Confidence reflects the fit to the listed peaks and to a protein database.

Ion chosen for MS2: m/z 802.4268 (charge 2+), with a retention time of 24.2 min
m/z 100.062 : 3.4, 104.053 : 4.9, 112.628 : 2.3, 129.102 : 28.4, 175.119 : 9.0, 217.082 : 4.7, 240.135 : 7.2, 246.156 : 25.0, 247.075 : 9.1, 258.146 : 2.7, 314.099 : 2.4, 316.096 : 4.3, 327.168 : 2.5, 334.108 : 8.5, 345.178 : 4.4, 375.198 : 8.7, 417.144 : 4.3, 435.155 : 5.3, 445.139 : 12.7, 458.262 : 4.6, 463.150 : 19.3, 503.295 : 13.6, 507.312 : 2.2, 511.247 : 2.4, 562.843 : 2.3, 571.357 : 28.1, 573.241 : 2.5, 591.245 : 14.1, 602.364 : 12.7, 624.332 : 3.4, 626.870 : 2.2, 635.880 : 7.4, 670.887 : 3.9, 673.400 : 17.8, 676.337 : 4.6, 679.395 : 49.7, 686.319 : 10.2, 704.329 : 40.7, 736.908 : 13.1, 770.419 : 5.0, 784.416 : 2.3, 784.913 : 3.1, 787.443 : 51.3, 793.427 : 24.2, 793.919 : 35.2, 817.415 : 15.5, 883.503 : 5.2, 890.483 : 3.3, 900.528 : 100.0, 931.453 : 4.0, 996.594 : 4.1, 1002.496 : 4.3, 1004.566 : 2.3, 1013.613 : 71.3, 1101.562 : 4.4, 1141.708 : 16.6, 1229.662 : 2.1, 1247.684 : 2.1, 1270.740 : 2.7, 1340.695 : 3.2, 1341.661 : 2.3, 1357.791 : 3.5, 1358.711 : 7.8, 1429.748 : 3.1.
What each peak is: y_1 +R 175.119 | y_2 +A 246.156 | y_3 +E 375.198 | y_4 +K 503.295 | y_5 +V 602.364 | y_6 +A 673.400 | y_7 +N 787.443 | y_8 +L 900.528 | y_9 +I 1013.613 | y_9^2+ 507.312 | y_10 +K 1141.708 | y_10^2+ 571.357 | y_11 +E 1270.740 | y_11^2+ 635.880 | y_12 +S 1357.791 | y_12^2+ 679.395 | y_13^2+ +D 736.908 | b_2 +MD 247.075 | b_3 +S 334.108 | b_4 +E 463.150 | b_5 +K 591.245 | b_6 +I 704.329 | b_7 +L 817.415 | b_8 +N 931.453 | b_9 +A 1002.496 | b_10 +V 1101.562 | b_11 +K 1229.662 | b_12 +E 1358.711 | b_13 +A 1429.748 | y_7-NH3 770.419 | y_8-NH3 883.503 | y_9-NH3 996.594 | y_10-NH3^2+ 562.843 | y_11-H2O^2+ 626.870 | y_12-NH3^2+ 670.887 | b_3-H2O 316.096 | b_4-H2O 445.139 | b_5-H2O 573.241 | b_6-H2O 686.319 | b_12-H2O 1340.695 | a_4 435.155 | a_6 676.337 | p-H2O^2+ 793.427 | p-NH3^2+ 793.919 | int SE 217.082 | int EK-H2O 240.135 | int EK 258.146 | int SEK-H2O 327.168 | int SEK 345.178 | int SEKI 458.262 | immonium M 104.053
Proposed peptide: MDSEKILNAVKEAR
Match confidence: 99%
PTMs: none | Theoretical neutral mass: 1602.8399 Da | Residues the ladder does not order: none

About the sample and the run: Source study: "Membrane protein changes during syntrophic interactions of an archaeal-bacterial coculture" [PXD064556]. Organisms in this study: Nitratidesulfovibrio vulgaris str. Hildenborough and Methanococcus maripaludis S2. The sample: treatment: monoculture; material: whole cells; medium: CCMA medium, anaerobic, 37 °C; time: stationary phase. Digestion enzyme: trypsin. Spectra were acquired by HCD fragmentation; the instrument was Orbitrap Exploris 480.